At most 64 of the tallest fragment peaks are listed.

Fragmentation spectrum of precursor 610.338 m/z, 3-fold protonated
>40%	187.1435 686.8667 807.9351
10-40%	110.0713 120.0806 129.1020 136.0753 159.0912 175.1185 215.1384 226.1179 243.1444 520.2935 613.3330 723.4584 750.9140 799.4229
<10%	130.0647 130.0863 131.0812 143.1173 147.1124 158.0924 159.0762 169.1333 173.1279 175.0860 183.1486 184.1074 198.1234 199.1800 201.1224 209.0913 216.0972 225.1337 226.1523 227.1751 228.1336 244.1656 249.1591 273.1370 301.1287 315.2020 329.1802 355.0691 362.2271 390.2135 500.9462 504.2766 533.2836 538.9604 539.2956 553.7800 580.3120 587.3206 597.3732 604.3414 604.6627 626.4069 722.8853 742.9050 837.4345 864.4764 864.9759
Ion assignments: 120.0806 [Imm-F], 158.0924 [y1-NH3], 159.0912 [Imm-W], 175.1185 [y1], 187.1435 [a2], 198.1234 [PQ-CO internal], 199.1800 [IL-CO internal], 215.1384 [b2], 226.1179 [PQ internal], 227.1751 [IL internal], 228.1336 [LN internal], 243.1444 [NK internal], 329.1802 [b3], 362.2271 [y6^2], 390.2135 [NKF internal], 500.9462 [y11^3], 520.2935 [y8^2], 538.9604 [y12^3], 539.2956 [y12^3 iso1], 553.7800 [b8^2], 587.3206 [b5-NH3], 604.3414 [b5], 604.6627 [p-NH3^3], 613.3330 [y9^2], 686.8667 [y10^2], 750.9140 [y11^2], 799.4229 [y12-NH3^2], 807.9351 [y12^2], 864.4764 [y13^2], 864.9759 [y13^2 iso1]
Assignment: TLNKFWC[Carbamidomethyl]RPPQILR
Reliability: very strong, 99%
Mods: carbamidomethylation on C7; Elemental formula: C84H133N25O19S; Monoisotopic mass: 1827.9930 Da; Share of listed intensity explained: 71%; Bonds covered: 8 of 13; Order taken from the database: C7-R8, P9-L13

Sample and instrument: The sample was taken from Homo sapiens. Sample details: material: urine; clinical group: healthy; extract: protein fraction (ultrafiltration retentate, digested); fraction: fraction 7-9; method: LC-MS/MS, Q Exactive. Fragmentation was carried out by HCD.